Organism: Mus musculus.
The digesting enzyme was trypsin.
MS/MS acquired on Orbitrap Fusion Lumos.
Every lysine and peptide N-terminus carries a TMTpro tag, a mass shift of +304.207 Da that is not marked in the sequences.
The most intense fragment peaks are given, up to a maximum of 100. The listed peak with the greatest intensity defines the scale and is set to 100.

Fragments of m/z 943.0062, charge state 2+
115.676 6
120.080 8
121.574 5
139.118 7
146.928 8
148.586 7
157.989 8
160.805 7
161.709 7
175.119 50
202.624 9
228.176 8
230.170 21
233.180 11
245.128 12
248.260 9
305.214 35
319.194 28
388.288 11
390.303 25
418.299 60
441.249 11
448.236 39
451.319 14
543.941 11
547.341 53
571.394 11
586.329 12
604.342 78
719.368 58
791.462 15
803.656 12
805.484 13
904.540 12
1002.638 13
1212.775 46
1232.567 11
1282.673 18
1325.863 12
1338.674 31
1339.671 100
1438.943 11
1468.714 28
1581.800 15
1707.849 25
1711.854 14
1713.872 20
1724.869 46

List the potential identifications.
  LEPFIFDDQTSLR	confident, 99%

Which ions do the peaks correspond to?
imm F at 120.080, y1 at 175.119, whole tag at 305.214, a1 at 390.303, b1 at 418.299, b2 at 547.341, y5-H2O at 586.329, y5 at 604.342, y6 at 719.368, b4 at 791.462, b5 at 904.540, y11 at 1338.674